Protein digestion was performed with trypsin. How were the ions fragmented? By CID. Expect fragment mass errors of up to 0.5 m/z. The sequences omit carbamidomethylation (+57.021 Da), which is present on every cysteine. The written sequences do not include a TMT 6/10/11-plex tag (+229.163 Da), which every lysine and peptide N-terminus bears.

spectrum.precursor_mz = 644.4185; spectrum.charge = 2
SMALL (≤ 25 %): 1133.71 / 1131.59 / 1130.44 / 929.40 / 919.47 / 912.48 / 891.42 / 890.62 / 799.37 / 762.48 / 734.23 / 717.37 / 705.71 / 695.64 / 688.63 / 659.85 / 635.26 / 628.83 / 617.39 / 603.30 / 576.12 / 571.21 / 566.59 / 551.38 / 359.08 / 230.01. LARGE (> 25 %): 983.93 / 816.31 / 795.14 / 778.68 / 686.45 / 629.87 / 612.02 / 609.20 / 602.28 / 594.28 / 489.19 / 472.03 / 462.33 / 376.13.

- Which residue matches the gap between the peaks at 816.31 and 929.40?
  The two peaks differ by 113.09; this matches leucine or isoleucine (L/I), residue mass 113.08.

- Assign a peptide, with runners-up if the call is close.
  * EIVDIIK (confidence 99%)

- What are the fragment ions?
  359.08 = b1+, 376.13 = y1+, 472.03 = b2+, 489.19 = y2+, 571.21 = b3+, 602.28 = y3+, 603.30 = y3+ isotope, 635.26 = prec-H2O++, 686.45 = b4+, 717.37 = y4+, 799.37 = b5+, 816.31 = y5+, 912.48 = b6+ or y6-NH3+, 929.40 = y6+

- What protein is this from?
  Protein TAMALIN (TAMALIN, Q7Z6J2, Homo sapiens), residues 170 to 176; number of other genes with the same peptide: 1.